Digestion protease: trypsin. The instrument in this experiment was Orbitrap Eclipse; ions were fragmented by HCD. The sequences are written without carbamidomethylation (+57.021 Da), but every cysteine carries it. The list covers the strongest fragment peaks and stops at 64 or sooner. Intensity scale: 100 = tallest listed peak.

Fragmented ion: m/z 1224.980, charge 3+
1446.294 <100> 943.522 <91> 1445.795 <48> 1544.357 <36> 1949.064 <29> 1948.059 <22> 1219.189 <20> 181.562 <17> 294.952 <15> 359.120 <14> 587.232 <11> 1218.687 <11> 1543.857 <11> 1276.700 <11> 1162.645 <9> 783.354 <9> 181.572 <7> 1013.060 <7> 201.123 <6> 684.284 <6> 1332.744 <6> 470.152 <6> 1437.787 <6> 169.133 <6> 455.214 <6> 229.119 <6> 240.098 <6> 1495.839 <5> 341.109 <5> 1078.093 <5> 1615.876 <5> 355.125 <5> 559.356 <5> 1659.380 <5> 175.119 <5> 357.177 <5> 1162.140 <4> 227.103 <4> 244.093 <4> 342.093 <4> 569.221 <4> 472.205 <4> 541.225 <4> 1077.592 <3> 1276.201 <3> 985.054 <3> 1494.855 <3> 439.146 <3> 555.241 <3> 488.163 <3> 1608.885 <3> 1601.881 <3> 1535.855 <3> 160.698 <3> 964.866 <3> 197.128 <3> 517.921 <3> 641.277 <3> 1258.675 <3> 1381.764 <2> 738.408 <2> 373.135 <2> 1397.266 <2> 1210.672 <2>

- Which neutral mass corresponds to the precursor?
  That works out to 3671.918 Da: (m/z − 1.00728) × 3.

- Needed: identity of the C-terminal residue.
  Arginine (R)

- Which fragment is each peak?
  {"175.119": "y(1)", "201.123": "a(2)", "229.119": "b(2)", "355.125": "internal EQD-H2O", "357.177": "b(3)", "359.120": "internal QDD", "373.135": "internal EQD", "455.214": "internal PELD", "472.205": "b(4)", "488.163": "internal EQDD", "559.356": "y(5)", "569.221": "b(5)-H2O", "587.232": "b(5)", "684.284": "b(6)", "738.408": "internal PELDIK[Acetyl]", "783.354": "b(7)", "943.522": "y(9)", "1013.060": "y(19) 2+", "1162.140": "y(21) 2+", "1162.645": "y(21) 2+ isotope", "1218.687": "y(22) 2+", "1219.189": "y(22) 2+ isotope", "1258.675": "y(12)", "1276.201": "y(23) 2+", "1332.744": "y(24) 2+", "1397.266": "y(25) 2+", "1445.795": "y(26) 2+", "1446.294": "y(26) 2+ isotope", "1543.857": "y(28) 2+", "1544.357": "y(28) 2+ isotope", "1615.876": "y(15)"}

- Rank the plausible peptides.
  VEQDDPVPELDIK[Acetyl]QGPVRPFIVTDPSAELASLR (high, 99%)

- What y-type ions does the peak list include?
  y1, y5, y9, y12, y15, y19, y21, y22, y23, y24, y25, y26 and y28.